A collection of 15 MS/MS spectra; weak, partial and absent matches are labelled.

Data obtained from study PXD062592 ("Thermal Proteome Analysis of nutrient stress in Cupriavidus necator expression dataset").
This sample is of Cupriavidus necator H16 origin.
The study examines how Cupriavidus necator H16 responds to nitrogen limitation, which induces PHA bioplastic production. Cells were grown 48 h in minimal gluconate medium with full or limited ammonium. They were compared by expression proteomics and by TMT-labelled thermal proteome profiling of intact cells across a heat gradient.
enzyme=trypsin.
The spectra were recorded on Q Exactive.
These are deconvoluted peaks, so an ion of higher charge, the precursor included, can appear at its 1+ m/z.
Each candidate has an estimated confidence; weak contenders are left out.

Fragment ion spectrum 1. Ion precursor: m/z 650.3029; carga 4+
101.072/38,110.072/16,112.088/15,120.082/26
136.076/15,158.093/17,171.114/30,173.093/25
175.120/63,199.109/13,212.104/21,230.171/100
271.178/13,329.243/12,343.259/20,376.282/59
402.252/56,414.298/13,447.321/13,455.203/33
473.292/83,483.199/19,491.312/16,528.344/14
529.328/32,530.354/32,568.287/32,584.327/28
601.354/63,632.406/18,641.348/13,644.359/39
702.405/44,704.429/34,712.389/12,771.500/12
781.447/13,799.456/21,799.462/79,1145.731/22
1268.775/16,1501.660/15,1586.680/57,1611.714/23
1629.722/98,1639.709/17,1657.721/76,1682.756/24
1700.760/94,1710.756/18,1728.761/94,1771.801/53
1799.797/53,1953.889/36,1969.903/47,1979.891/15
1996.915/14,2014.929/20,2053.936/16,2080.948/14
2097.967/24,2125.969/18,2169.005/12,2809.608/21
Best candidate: [+229.1629]-LADDC[+57.0215]QSAAMQAGAAAPTQAGGLR, carrying a potassium ion in place of a proton (+37.956 Da) at an undetermined site
Match confidence: low, 40%
Interpreted peaks: 101.072 is Imm-Q; 112.088 is Imm-R-NH3; 158.093 is y1-NH3; 175.120 is y1; 343.259 is b1; 402.252 is y4; 414.298 is b2; 473.292 is y5; 529.328 is b3; 584.327 is y6-NH3; 601.354 is y6; 702.405 is y7; 781.447 is y8-H2O; 799.456 is y8; 1586.680 is b13; 1629.722 is a14; 1639.709 is b14-H2O; 1657.721 is b14; 1700.760 is a15; 1710.756 is b15-H2O; 1728.761 is b15; 1771.801 is a16; 1799.797 is b16; 1979.891 is b18-H2O; 2097.967 is a19; 2125.969 is b19

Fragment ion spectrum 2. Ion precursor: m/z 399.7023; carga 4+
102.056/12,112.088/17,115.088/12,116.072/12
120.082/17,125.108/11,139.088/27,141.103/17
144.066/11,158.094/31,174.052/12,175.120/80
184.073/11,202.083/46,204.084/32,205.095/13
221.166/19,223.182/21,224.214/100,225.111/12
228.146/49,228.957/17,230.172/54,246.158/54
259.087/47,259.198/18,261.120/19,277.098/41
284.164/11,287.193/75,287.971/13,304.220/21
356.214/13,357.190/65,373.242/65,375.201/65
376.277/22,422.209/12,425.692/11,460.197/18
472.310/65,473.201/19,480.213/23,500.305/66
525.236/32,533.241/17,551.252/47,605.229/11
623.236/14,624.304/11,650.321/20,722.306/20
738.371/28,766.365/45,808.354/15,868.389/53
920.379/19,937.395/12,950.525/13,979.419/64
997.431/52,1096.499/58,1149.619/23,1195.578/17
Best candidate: [+229.1629]-GNVVELVAGDEAR and a calcium ion in place of two protons (+37.947 Da), position not fixed by the fragments
Match confidence: high, 90%
Protein match: DUF5666 domain-containing protein (H16_A0496, Q0KEC5)
Organism: Cupriavidus necator
Interpreted peaks: 102.056 is Imm-E; 112.088 is Imm-R-NH3; 158.094 is y1-NH3; 175.120 is y1; 228.146 is y2-H2O; 230.172 is cleaved tag; 246.158 is y2; 259.198 is a1; 287.193 is b1; 357.190 is y3-H2O; 373.242 is a2; 375.201 is y3; 425.692 is y8-H2O^2+; 472.310 is a3; 500.305 is b3; 868.389 is y8; 979.419 is y9-H2O; 997.431 is y9; 1096.499 is y10; 1195.578 is y11

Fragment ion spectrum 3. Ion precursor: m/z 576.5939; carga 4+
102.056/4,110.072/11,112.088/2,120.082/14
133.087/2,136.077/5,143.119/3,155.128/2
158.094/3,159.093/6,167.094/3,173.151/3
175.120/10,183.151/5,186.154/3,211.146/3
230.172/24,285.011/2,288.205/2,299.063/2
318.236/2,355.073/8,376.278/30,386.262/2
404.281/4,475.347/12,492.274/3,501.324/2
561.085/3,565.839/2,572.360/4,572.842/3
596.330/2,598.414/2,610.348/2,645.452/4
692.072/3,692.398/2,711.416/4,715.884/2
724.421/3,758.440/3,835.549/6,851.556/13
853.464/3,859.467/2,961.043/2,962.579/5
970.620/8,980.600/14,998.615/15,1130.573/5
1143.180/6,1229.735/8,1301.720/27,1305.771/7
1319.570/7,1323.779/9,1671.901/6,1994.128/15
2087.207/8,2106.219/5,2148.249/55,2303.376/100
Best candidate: [+229.1629]-TK[+229.1629]FYPIDEALGLVK[+229.1629] and a sodium ion in place of a proton (+21.982 Da), position not fixed by the fragments
Match confidence: low, 40%
Interpreted peaks: 120.082 is Imm-F; 136.077 is Imm-Y; 230.172 is cleaved tag; 376.278 is y1; 475.347 is y2; 645.452 is y4; 835.549 is b3; 970.620 is a4; 980.600 is y7; 998.615 is b4; 1305.771 is y10; 1323.779 is b7; 2303.376 is parent

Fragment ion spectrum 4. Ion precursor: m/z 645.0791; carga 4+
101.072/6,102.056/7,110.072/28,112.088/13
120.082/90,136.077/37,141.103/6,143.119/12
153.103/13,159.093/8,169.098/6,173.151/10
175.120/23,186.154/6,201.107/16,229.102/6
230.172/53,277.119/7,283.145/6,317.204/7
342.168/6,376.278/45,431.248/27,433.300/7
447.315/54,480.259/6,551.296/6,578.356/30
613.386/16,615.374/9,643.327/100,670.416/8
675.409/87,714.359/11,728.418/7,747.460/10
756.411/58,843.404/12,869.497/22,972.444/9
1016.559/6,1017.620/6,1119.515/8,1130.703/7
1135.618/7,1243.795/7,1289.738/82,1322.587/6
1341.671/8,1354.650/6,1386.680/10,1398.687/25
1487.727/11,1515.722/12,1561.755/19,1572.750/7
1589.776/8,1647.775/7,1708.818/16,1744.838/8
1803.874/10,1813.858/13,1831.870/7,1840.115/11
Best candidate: [+229.1629]-SNPDIIFYGGAETQSAPMAK[+229.1629] with a sodium ion in place of a proton (+21.982 Da) (unlocalised)
Match confidence: high, 90%
Protein match: ABC-type transporter, periplasmic component: HAAT family (H16_A3630, Q0K5N4)
Organism: Cupriavidus necator
Interpreted peaks: 101.072 is Imm-Q; 120.082 is Imm-F; 136.077 is Imm-Y; 141.103 is internal AP-CO; 169.098 is internal AP; 201.107 is internal PM-CO; 229.102 is internal PM; 230.172 is cleaved tag; 317.204 is b1; 376.278 is y1; 431.248 is b2; 447.315 is y2; 578.356 is y3; 643.327 is b4; 675.409 is y4; 728.418 is a5; 756.411 is b5; 869.497 is b6; 1016.559 is b7; 1341.671 is y11; 1398.687 is y12; 1515.722 is b12; 1561.755 is y13; 1708.818 is y14; 1744.838 is b14; 1803.874 is a15; 1813.858 is b15-H2O; 1831.870 is b15

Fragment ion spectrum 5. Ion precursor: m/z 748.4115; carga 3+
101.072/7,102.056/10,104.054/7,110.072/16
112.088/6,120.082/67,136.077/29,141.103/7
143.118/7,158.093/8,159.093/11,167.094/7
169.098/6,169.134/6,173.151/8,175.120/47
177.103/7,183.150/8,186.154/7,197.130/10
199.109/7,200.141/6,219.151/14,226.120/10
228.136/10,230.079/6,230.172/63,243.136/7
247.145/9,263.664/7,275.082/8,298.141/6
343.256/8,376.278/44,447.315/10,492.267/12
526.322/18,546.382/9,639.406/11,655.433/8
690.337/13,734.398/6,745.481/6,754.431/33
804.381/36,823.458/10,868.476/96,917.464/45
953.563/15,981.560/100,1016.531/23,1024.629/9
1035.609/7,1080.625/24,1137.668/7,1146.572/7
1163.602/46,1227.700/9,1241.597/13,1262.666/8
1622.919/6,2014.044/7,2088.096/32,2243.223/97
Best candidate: no reliable match

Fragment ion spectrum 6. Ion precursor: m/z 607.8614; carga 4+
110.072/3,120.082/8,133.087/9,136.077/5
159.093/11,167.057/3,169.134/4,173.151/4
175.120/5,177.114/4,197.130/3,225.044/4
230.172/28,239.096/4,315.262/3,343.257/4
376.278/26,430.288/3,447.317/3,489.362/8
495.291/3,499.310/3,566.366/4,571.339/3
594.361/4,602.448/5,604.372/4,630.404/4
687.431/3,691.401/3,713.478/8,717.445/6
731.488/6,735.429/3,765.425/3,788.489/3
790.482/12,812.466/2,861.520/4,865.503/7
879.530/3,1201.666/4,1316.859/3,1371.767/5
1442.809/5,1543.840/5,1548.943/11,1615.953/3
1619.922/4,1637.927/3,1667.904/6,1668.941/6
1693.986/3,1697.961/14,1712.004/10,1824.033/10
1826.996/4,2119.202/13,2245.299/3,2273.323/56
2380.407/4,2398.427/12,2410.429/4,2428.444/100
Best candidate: [+229.1629]-LSSLSPFELK[+229.1629]DELIK[+229.1629] with a sodium ion in place of a proton (+21.982 Da); the site is not settled
Match confidence: high, 90%
Protein match: Aminotransferase (asdA, Q0K7D7)
Organism: Cupriavidus necator
Interpreted peaks: 120.082 is Imm-F; 230.172 is cleaved tag; 315.262 is a1; 343.257 is b1; 376.278 is y1; 430.288 is b2; 489.362 is y2; 499.310 is b3-H2O; 571.339 is y10^3+; 602.448 is y3; 630.404 is b4; 713.478 is y4-H2O; 717.445 is b5; 731.488 is y4; 1316.859 is y7; 1693.986 is y10-H2O; 1697.961 is b11; 1712.004 is y10; 1826.996 is b12; 2428.444 is parent

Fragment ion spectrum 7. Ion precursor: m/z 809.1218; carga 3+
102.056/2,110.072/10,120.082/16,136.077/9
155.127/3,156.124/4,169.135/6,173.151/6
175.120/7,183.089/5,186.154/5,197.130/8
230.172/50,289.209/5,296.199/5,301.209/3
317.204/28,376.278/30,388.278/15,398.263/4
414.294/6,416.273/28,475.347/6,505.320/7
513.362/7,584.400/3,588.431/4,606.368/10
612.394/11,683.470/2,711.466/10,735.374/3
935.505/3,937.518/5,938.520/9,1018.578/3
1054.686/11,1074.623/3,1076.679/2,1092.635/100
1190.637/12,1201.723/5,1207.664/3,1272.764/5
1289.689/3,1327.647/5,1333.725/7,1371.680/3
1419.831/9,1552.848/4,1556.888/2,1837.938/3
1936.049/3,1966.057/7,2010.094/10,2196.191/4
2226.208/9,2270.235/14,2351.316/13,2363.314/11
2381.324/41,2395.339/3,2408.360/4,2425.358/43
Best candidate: [+229.1629]-SVPVVYSGVTDPVAAQLVK[+229.1629], carrying a potassium ion in place of a proton (+37.956 Da) at an undetermined site
Match confidence: high, 90%
Protein match: ABC transporter substrate-binding protein (H16_A1399, Q0KBT6)
Organism: Cupriavidus necator
Interpreted peaks: 136.077 is Imm-Y; 230.172 is cleaved tag; 289.209 is a1; 296.199 is internal VPV; 317.204 is b1; 376.278 is y1; 388.278 is a2; 398.263 is b2-H2O; 416.273 is b2; 475.347 is y2; 584.400 is a4; 588.431 is y3; 612.394 is b4; 683.470 is a5; 711.466 is b5; 1018.578 is b8; 1054.686 is y8; 1190.637 is y9-NH3; 1207.664 is y9; 1371.680 is b11; 1837.938 is b16; 2010.094 is y17; 2425.358 is parent

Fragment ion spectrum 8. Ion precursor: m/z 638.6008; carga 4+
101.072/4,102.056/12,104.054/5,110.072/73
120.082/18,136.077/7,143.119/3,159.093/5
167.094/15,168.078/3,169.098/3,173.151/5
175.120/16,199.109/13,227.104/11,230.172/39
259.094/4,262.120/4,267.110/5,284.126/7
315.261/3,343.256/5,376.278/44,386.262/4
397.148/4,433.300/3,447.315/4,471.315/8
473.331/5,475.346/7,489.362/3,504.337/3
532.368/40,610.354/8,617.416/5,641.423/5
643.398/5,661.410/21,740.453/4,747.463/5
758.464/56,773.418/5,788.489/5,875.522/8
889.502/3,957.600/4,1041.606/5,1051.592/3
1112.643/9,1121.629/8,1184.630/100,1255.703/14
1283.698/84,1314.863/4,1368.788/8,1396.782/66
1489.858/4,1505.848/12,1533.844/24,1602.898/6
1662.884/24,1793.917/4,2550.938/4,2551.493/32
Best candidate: [+229.1629]-LQLGFSH[+57.0215]DVIHEMPEGVK[+229.1629]
Match confidence: moderate, 75%
Interpreted peaks: 101.072 is Imm-Q; 102.056 is Imm-E; 104.054 is Imm-M; 110.072 is Imm-H; 120.082 is Imm-F; 199.109 is internal PE-CO; 227.104 is internal PE; 230.172 is cleaved tag; 267.110 is internal HE; 284.126 is internal PEG; 315.261 is a1; 343.256 is b1; 376.278 is y1; 397.148 is internal SH[+57.0215]D; 471.315 is b2; 475.346 is y2; 532.368 is y3; 641.423 is b4; 643.398 is y4-H2O; 661.410 is y4; 740.453 is y5-H2O; 758.464 is y5; 788.489 is b5; 875.522 is b6; 889.502 is y6; 1051.592 is b7-H2O; 1184.630 is b8; 1255.703 is a9; 1283.698 is b9; 1368.788 is a10; 1396.782 is b10; 1505.848 is a11; 1533.844 is b11; 1662.884 is b12; 1793.917 is b13

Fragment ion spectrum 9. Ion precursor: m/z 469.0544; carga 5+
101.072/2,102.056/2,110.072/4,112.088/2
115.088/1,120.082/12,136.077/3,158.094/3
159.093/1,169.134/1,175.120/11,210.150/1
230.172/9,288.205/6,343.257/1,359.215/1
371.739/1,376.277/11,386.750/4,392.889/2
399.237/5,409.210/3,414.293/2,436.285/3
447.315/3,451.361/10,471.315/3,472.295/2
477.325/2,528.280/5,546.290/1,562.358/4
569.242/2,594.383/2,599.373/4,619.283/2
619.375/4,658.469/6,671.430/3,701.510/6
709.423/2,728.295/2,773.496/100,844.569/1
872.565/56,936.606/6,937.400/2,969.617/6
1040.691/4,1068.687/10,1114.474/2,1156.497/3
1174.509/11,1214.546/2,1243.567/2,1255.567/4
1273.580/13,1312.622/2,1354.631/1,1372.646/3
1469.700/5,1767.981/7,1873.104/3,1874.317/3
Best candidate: [+229.1629]-AK[+229.1629]DVPVVAFSVGEEELR + a calcium ion in place of two protons (+37.947 Da) (site open)
Match confidence: high, 90%
Interpreted peaks: 102.056 is Imm-E; 112.088 is Imm-R-NH3; 120.082 is Imm-F; 158.094 is y1-NH3; 175.120 is y1; 230.172 is cleaved tag; 288.205 is y2; 399.237 is y3-H2O; 528.280 is y4-H2O; 546.290 is y4; 658.469 is b2; 773.496 is b3; 844.569 is a4; 872.565 is b4; 969.617 is b5; 1040.691 is a6; 1068.687 is b6; 1156.497 is y10-H2O; 1174.509 is y10; 1255.567 is y11-H2O; 1273.580 is y11; 1354.631 is y12-H2O; 1372.646 is y12; 1469.700 is y13

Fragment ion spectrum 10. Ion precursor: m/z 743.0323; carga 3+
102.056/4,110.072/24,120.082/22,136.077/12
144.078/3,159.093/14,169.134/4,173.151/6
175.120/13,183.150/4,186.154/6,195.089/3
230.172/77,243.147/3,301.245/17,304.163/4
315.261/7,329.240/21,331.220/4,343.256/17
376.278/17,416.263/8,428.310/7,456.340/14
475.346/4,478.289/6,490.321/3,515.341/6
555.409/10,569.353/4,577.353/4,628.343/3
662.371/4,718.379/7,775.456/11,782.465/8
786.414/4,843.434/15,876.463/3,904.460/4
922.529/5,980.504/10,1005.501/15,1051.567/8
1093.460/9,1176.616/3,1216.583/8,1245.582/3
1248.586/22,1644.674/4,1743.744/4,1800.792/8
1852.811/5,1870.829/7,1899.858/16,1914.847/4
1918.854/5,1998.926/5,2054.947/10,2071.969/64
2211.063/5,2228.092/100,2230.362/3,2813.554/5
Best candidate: no reliable match

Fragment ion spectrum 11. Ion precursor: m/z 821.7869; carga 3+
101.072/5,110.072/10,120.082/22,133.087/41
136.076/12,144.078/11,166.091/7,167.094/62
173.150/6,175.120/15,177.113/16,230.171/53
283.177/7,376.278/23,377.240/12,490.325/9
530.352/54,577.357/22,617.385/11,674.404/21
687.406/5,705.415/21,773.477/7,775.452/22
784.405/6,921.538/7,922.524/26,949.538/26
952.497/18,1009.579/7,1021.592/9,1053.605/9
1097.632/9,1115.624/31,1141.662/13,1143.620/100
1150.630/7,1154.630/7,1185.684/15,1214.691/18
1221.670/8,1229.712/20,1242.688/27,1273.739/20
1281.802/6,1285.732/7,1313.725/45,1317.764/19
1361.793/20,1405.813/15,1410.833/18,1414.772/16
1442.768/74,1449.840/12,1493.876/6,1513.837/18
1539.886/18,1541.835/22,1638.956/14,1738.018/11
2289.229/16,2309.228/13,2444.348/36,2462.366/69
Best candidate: [+229.1629]-FLSQPFH[+57.0215]VAEVFTGSPGK[+229.1629]
Match confidence: high, 90%
PTMs: a TMT 6/10/11-plex tag on the N-terminus, carbamidomethylation on H7 and a TMT 6/10/11-plex tag on K18
Calculated mass: 2462.3364 Da
Bonds covered: 15 of 17
Protein match: ATP synthase subunit beta (atpD, Q0K5M7)
Organism: Cupriavidus necator
Interpreted peaks: 101.072 is Imm-Q; 110.072 is Imm-H; 120.082 is Imm-F; 230.171 is cleaved tag; 376.278 is y1; 377.240 is b1; 490.325 is b2; 530.352 is y3; 577.357 is b3; 617.385 is y4; 674.404 is y5; 687.406 is b4-H2O; 705.415 is b4; 775.452 is y6; 921.538 is a6; 922.524 is y7; 949.538 is b6; 1021.592 is y8; 1115.624 is a7; 1143.620 is b7; 1150.630 is y9; 1214.691 is a8; 1221.670 is y10; 1242.688 is b8; 1285.732 is a9; 1313.725 is b9; 1414.772 is a10; 1442.768 is b10; 1513.837 is a11; 1541.835 is b11

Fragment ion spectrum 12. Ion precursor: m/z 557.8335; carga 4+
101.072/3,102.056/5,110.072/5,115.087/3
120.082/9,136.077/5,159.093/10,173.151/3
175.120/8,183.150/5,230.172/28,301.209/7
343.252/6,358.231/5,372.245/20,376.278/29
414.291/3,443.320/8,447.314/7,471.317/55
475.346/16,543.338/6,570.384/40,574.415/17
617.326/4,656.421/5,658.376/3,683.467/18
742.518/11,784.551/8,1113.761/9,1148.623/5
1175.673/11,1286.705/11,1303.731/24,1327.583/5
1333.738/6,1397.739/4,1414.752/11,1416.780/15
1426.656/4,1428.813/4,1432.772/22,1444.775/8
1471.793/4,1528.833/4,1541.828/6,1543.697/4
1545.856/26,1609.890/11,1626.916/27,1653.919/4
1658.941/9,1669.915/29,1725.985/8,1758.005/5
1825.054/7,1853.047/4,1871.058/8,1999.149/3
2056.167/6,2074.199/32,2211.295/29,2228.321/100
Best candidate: unknown

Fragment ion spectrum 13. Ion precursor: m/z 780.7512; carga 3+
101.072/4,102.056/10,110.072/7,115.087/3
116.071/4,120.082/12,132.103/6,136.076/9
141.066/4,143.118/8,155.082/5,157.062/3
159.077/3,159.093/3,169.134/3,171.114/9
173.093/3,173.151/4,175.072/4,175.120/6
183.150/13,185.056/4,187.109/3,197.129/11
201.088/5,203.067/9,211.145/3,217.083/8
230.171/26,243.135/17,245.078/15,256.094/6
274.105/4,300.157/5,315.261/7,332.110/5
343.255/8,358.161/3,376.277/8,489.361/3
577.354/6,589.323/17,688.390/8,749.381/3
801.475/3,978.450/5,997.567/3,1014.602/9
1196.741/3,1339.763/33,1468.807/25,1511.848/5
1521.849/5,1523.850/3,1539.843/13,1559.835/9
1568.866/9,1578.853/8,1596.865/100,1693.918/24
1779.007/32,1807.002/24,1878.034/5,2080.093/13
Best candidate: [+229.1629]-IMDVLGRPIDEAGPIASDEL
Match confidence: very high, 99%
PTMs: a TMT 6/10/11-plex tag on the N-terminus
Calculated mass: 2339.2246 Da
Bonds covered: 14 of 19
Protein match: ATP synthase subunit beta (atpD, Q0K5M7)
Organism: Cupriavidus necator
Specificity: one end was not made by the enzyme
Interpreted peaks: 102.056 is Imm-E; 132.103 is y1; 141.066 is internal AS-H2O; 143.118 is internal LG-CO; 155.082 is internal GP; 159.077 is internal AS; 171.114 is internal LG; 173.093 is internal EA-CO; 175.072 is internal SD-CO; 183.150 is internal PI-CO; 185.056 is internal SD-H2O; 201.088 is internal EA; 203.067 is internal SD; 211.145 is internal PI; 217.083 is internal DE-CO; 230.171 is cleaved tag; 243.135 is y2-H2O; 245.078 is internal DE; 256.094 is internal ASD-H2O; 274.105 is internal ASD; 315.261 is a1; 332.110 is internal SDE; 343.255 is b1; 358.161 is y3-H2O; 589.323 is b3; 688.390 is b4; 801.475 is b5; 997.567 is b7-NH3; 1014.602 is b7; 1339.763 is b10; 1468.807 is b11; 1511.848 is a12; 1539.843 is b12; 1568.866 is a13; 1578.853 is b13-H2O; 1596.865 is b13; 1693.918 is b14; 1779.007 is a15; 1807.002 is b15; 1878.034 is b16; 2080.093 is b18

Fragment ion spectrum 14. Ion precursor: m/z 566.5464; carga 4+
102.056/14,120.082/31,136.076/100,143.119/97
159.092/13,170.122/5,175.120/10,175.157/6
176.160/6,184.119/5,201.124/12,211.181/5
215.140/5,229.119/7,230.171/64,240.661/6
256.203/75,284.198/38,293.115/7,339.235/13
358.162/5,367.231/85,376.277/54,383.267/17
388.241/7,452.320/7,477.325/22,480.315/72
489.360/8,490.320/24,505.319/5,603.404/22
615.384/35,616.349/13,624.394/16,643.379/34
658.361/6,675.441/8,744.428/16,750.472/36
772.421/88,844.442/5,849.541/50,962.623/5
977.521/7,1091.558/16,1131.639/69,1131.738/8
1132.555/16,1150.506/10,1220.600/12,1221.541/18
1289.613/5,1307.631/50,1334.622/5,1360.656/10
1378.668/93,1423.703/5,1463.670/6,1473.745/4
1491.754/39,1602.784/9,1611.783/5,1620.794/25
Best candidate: [+229.1629]-HLYEIASETQSEFTK[+229.1629] and a sodium ion in place of a proton (+21.982 Da), position not fixed by the fragments
Match confidence: high, 90%
Protein match: Phasin (phaP1, Q0KBV4)
Organism: Cupriavidus necator
Interpreted peaks: 102.056 is Imm-E; 120.082 is Imm-F; 136.076 is Imm-Y; 184.119 is b1^2+; 230.171 is cleaved tag; 240.661 is b2^2+; 293.115 is internal YE; 339.235 is a1; 367.231 is b1; 376.277 is y1; 452.320 is a2; 477.325 is y2; 480.315 is b2; 615.384 is a3; 624.394 is y3; 643.379 is b3; 744.428 is a4; 772.421 is b4; 1220.600 is y8; 1289.613 is y9-H2O; 1307.631 is y9; 1360.656 is y10-H2O; 1378.668 is y10; 1423.703 is b10; 1473.745 is y11-H2O; 1491.754 is y11; 1602.784 is y12-H2O; 1620.794 is y12

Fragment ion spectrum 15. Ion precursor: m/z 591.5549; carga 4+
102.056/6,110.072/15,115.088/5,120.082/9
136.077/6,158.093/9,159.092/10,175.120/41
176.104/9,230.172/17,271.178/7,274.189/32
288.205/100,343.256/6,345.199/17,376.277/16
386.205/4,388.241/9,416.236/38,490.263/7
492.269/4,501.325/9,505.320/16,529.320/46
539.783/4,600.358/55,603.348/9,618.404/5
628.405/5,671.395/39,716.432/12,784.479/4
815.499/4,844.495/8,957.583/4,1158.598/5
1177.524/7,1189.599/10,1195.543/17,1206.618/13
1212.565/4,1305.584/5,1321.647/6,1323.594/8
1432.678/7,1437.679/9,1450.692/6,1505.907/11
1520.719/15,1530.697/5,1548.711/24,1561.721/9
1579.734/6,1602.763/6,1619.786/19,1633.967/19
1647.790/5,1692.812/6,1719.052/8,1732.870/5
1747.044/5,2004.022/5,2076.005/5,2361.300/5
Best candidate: [+229.1629]-DALAALEEDQPQVLISDIR, carrying a calcium ion in place of two protons (+37.947 Da) at an undetermined site
Match confidence: high, 90%
Protein match: DNA-binding transcriptional regulator NtrC (ntrC, Q0K993)
Organism: Cupriavidus necator
Interpreted peaks: 102.056 is Imm-E; 158.093 is y1-NH3; 175.120 is y1; 230.172 is cleaved tag; 271.178 is y2-NH3; 288.205 is y2; 345.199 is b1; 386.205 is y3-NH3; 388.241 is a2; 416.236 is b2; 490.263 is y4; 501.325 is a3; 529.320 is b3; 600.358 is b4; 603.348 is y5; 671.395 is b5; 716.432 is y6; 784.479 is b6; 815.499 is y7; 1177.524 is b9-H2O; 1195.543 is b9; 1305.584 is b10-H2O; 1321.647 is y11; 1323.594 is b10; 1432.678 is y12-H2O; 1450.692 is y12; 1520.719 is a12; 1530.697 is b12-H2O; 1548.711 is b12; 1561.721 is y13-H2O; 1579.734 is y13; 1619.786 is a13; 1647.790 is b13; 1692.812 is y14; 2076.005 is b17